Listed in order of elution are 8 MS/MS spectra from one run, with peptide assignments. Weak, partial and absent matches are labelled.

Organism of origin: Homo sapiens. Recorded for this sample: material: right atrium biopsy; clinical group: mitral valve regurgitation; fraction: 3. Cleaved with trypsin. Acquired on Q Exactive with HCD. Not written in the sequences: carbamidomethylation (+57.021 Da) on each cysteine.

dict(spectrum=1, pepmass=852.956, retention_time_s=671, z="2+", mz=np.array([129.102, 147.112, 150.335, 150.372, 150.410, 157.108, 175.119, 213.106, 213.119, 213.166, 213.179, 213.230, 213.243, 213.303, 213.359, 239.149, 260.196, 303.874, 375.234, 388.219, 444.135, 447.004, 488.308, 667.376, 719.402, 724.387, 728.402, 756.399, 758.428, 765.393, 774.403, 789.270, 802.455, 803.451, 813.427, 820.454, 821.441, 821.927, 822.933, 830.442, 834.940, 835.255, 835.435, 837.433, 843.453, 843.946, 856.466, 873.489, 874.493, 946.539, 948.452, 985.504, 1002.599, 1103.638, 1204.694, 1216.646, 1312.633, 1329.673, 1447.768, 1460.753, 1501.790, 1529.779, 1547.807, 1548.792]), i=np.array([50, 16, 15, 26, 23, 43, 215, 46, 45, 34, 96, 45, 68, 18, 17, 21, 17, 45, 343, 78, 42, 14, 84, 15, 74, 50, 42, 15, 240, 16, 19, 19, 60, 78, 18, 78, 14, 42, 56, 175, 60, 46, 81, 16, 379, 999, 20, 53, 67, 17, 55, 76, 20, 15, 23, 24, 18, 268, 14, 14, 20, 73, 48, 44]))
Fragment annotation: 175.119 [y1] | 375.234 [y3] | 719.402 [y6] | 1460.753 [y13] | 1547.807 [y14] | 774.403 [y14++] | 728.402 [b7] | 856.466 [b8] | 985.504 [b9] | 1329.673 [b12] | 1529.779 [b14] | 765.393 [b14++] | 157.108 [y1-H2O] | 830.442 [y7-H2O] | 1312.633 [b12-NH3] | 756.399 [b14-H2O++] | 1501.790 [a14] | 843.453 [p-H2O++] | 843.946 [p-NH3++]
Putative IDs:
  RSAATLQQEKTDTVR picked at isotope +1 (confidence 99%)
Bonds covered: 7 of 14; Order not shown by the fragments: A3-Q7, K10-D12, T13-V14

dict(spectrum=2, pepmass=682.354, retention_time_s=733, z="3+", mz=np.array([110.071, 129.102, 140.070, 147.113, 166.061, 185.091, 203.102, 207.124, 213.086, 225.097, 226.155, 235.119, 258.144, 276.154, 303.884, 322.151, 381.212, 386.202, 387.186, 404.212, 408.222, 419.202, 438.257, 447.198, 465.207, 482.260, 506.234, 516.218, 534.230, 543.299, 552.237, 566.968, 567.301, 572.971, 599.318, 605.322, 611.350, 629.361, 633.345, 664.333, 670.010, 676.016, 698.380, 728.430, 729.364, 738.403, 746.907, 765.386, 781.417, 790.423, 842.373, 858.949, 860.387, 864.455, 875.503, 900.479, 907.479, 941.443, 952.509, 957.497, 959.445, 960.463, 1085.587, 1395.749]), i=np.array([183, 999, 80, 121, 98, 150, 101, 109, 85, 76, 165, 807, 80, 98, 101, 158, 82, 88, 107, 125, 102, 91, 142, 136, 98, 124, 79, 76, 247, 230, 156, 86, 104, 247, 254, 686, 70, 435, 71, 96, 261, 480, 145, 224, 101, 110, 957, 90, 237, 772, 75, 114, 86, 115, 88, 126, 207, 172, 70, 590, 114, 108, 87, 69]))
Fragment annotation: 147.113 [y1] | 276.154 [y2] | 404.212 [y3] | 629.361 [y5] | 728.430 [y6] | 900.479 [y8] | 957.497 [y9] | 1085.587 [y10] | 543.299 [y10++] | 1395.749 [y14] | 698.380 [y14++] | 746.907 [y15++] | 790.423 [y16++] | 858.949 [y17++] | 572.971 [y17+++] | 907.479 [y18++] | 605.322 [y18+++] | 465.207 [b4] | 552.237 [b5] | 860.387 [b9] | 129.102 [y1-H2O] | 258.144 [y2-H2O] | 386.202 [y3-H2O] | 387.186 [y3-NH3] | 611.350 [y5-H2O] | 781.417 [y16-H2O++] | 213.086 [b2-H2O] | 447.198 [b4-H2O] | 534.230 [b5-H2O] | 842.373 [b9-H2O] | 941.443 [b10-H2O] | 203.102 [a2] | 676.016 [p-H2O+++] | 185.091 [int SP] | 207.124 [int PH-CO] | 225.097 [int HS] | 226.155 [int PK] | 235.119 [int PH] | 322.151 [int PHS] | 408.222 [int PPGGV] | 419.202 [int PHSP] | 110.071 [immonium H]
Putative IDs:
  ETPHSPPGGVKGGDVPKQEK picked at isotope +1 (confidence 99%)
Bonds covered: 14 of 19; Order not shown by the fragments: E1-T2, P7-G9, G13-D14, P16-K17

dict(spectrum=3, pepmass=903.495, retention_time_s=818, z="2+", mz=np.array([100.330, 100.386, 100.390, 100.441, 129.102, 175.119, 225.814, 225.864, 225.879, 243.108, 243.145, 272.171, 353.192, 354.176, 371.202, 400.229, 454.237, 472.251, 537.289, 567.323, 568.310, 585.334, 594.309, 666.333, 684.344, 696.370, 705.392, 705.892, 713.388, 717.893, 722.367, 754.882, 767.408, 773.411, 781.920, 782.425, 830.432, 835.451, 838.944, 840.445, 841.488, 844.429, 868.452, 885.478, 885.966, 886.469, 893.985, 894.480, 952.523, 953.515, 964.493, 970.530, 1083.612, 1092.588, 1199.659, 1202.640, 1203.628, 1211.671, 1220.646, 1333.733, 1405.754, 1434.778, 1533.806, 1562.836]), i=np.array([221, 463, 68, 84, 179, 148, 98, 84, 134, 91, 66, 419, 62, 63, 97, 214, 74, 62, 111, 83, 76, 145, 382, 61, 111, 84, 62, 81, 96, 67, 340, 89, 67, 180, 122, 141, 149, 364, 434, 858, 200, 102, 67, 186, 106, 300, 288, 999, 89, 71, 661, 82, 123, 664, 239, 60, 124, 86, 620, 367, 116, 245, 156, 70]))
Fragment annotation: 175.119 [y1] | 272.171 [y2] | 400.229 [y3] | 537.289 [y4] | 594.309 [y5] | 722.367 [y6] | 835.451 [y7] | 964.493 [y8] | 1092.588 [y9] | 1220.646 [y10] | 1333.733 [y11] | 1434.778 [y12] | 717.893 [y12++] | 1562.836 [y13] | 781.920 [y13++] | 838.944 [y14++] | 243.145 [b2] | 371.202 [b3] | 472.251 [b4] | 585.334 [b5] | 713.388 [b6] | 841.488 [b7] | 970.530 [b8] | 1083.612 [b9] | 1211.671 [b10] | 1405.754 [b12] | 1533.806 [b13] | 767.408 [b13++] | 1202.640 [y10-H2O] | 1203.628 [y10-NH3] | 773.411 [y13-NH3++] | 830.432 [y14-NH3++] | 353.192 [b3-H2O] | 354.176 [b3-NH3] | 454.237 [b4-H2O] | 567.323 [b5-H2O] | 568.310 [b5-NH3] | 696.370 [b6-NH3] | 952.523 [b8-H2O] | 893.985 [p-H2O++] | 894.480 [p-NH3++] | 243.108 [int NQ] | 782.425 [y13++ iso1]
Putative IDs:
  KNQTLQKEIQGHQPR picked at isotope +1 (confidence 99%)
Bonds covered: 14 of 14; Order not shown by the fragments: none

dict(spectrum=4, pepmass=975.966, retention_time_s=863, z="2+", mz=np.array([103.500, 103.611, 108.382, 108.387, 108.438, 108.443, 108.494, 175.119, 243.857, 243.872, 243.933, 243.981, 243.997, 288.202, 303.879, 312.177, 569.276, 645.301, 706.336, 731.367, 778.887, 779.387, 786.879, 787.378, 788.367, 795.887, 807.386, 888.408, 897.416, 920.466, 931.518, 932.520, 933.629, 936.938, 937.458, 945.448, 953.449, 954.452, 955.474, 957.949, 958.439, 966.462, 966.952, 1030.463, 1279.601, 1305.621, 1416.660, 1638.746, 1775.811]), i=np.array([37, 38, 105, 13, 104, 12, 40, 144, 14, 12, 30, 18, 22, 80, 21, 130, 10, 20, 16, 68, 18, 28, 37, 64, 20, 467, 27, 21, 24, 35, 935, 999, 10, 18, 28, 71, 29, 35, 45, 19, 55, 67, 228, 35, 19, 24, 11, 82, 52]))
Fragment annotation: 175.119 [y1] | 312.177 [y2] | 569.276 [y4] | 706.336 [y5] | 807.386 [y6] | 920.466 [y7] | 1305.621 [y10] | 731.367 [y11++] | 795.887 [y12++] | 645.301 [b5] | 1030.463 [b8] | 1638.746 [b13] | 1775.811 [b14] | 888.408 [b14++] | 786.879 [y12-H2O++] | 787.378 [y12-NH3++] | 966.462 [p-H2O++] | 966.952 [p-NH3++]
Putative IDs:
  MIDERQQELTHQEHR picked at isotope +1 (confidence 99%)
Bonds covered: 9 of 14; Order not shown by the fragments: M1-D3, Q6-E8, Q12-E13

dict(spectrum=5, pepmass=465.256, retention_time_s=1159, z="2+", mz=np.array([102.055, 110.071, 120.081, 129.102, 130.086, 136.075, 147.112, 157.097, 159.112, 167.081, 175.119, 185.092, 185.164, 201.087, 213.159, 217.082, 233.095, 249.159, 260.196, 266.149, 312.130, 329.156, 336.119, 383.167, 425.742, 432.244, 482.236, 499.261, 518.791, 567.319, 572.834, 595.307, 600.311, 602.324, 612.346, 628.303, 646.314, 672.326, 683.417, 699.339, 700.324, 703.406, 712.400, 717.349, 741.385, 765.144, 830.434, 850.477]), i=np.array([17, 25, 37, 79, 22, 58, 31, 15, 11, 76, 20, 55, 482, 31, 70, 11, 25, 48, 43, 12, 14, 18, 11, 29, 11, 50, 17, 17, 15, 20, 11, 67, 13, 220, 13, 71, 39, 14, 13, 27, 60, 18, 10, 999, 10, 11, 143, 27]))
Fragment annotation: 602.324 [y6] | 717.349 [y7] | 830.434 [y8] | 213.159 [b2] | 612.346 [b6] | 201.087 [y2-H2O] | 699.339 [y7-H2O] | 700.324 [y7-NH3] | 185.164 [a2] | 329.156 [int N[Deamidated]GR] | 102.055 [immonium E]
Putative IDs:
  VIN[Deamidated]GRAVEA (confidence 99%)
Bonds covered: 4 of 8; Order not shown by the fragments: G4-A6, V7-A9

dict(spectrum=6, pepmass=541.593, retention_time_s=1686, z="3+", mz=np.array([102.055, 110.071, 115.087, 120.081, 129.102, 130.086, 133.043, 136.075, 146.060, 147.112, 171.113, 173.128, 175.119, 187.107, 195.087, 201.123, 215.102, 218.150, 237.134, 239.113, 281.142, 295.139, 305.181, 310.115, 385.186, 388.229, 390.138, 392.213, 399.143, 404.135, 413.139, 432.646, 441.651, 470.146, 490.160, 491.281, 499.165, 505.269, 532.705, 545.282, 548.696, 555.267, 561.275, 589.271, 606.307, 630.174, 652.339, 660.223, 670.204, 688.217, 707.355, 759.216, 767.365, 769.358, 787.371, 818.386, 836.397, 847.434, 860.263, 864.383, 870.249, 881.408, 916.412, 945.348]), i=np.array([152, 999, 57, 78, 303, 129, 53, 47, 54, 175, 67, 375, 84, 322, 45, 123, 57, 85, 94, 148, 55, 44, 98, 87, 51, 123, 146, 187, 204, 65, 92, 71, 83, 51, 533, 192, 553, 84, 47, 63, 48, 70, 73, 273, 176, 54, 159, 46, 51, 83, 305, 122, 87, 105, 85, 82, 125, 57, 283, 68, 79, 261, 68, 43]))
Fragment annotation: 147.112 [y1] | 218.150 [y2] | 305.181 [y3] | 392.213 [y4] | 491.281 [y5] | 606.307 [y6] | 707.355 [y7] | 836.397 [y8] | 215.102 [b2] | 589.271 [b4] | 295.139 [b4++] | 787.371 [b6] | 916.412 [b7] | 129.102 [y1-H2O] | 130.086 [y1-NH3] | 201.123 [y2-NH3] | 818.386 [y8-H2O] | 769.358 [b6-H2O] | 385.186 [b6-H2O++] | 187.107 [a2] | 561.275 [a4] | 102.055 [immonium E]
Putative IDs:
  DVRW[Dioxidation]PTETDVSSAK (confidence 85%)
Bonds covered: 10 of 13; Order not shown by the fragments: D1-V2, R3-W4, P5-T6

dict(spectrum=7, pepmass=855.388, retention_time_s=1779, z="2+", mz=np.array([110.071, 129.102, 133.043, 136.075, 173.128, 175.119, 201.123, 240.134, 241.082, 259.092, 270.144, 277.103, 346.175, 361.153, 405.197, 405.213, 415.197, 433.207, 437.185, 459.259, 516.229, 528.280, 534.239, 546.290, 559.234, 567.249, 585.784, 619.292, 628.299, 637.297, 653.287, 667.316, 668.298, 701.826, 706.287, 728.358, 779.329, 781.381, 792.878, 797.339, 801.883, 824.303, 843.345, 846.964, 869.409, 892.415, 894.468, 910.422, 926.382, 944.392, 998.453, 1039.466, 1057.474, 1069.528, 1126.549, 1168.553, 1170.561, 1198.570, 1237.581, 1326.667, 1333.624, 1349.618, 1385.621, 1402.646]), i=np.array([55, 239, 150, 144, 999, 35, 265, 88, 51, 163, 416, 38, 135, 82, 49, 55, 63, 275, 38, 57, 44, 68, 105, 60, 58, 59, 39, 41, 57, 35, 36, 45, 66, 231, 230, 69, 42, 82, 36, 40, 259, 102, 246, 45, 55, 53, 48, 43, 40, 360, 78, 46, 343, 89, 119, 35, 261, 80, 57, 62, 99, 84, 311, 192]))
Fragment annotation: nothing assigned
Putative IDs: not identified

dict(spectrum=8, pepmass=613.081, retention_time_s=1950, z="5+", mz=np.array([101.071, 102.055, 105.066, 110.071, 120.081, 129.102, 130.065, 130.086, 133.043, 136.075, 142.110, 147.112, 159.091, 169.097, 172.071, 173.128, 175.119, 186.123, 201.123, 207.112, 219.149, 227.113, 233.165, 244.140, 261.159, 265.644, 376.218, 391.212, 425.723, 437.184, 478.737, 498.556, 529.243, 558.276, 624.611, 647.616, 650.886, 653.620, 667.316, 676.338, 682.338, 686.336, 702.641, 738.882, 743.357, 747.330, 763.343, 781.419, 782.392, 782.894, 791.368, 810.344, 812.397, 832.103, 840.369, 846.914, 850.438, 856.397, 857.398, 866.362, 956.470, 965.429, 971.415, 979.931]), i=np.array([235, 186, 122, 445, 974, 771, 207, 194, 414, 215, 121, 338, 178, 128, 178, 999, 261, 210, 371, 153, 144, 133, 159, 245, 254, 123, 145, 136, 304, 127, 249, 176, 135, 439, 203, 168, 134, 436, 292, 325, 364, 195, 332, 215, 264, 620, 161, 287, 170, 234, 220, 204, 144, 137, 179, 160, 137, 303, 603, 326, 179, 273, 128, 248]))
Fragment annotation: 147.112 [y1] | 376.218 [y3] | 676.338 [y5] | 791.368 [y6] | 763.343 [y12++] | 856.397 [y14++] | 624.611 [y15+++] | 979.931 [y16++] | 653.620 [y16+++] | 702.641 [y17+++] | 244.140 [b2] | 558.276 [b4] | 686.336 [b5] | 743.357 [b6] | 857.398 [b7] | 956.470 [b8] | 478.737 [b8++] | 129.102 [y1-H2O] | 130.086 [y1-NH3] | 971.415 [y16-NH3++] | 227.113 [b2-NH3] | 840.369 [b7-NH3] | 172.071 [int GN] | 101.071 [immonium Q] | 102.055 [immonium E] | 110.071 [immonium H] | 120.081 [immonium F] | 133.043 [immonium C(cam)] | 136.075 [immonium Y] | 159.091 [immonium W]
Putative IDs:
  SRWQQGNVFSCSVM[Oxidation]HEALHN[Deamidated]HYTQK (confidence 85%)
Bonds covered: 14 of 24; Order not shown by the fragments: S1-R2, W3-Q4, S12-V13, M14-H19, H21-Y22, T23-Q24